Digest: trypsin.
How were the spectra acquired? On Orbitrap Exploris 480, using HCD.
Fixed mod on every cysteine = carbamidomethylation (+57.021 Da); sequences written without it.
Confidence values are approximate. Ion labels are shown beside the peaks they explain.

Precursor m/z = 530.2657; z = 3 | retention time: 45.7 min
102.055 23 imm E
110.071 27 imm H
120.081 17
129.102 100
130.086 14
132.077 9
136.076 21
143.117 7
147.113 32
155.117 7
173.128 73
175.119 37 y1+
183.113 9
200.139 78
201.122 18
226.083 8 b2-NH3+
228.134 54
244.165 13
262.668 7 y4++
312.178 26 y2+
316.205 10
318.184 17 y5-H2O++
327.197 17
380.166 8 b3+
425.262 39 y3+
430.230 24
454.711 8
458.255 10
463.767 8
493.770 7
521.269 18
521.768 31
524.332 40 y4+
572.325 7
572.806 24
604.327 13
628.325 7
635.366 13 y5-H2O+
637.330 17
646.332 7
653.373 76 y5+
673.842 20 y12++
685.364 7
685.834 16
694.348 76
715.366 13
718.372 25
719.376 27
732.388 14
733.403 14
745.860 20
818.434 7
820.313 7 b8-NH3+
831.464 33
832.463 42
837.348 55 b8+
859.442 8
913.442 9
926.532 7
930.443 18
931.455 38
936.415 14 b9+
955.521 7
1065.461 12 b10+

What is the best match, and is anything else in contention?
NQHGIDDGVEVLHR [99%]

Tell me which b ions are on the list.
b3, b8, b9 and b10.

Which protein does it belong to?
Glycosyl transferase (DWX27_22695, A0AAQ0LIY0, Bacteroides intestinalis), residues 473 to 486; it is shared, with other genes numbering 4.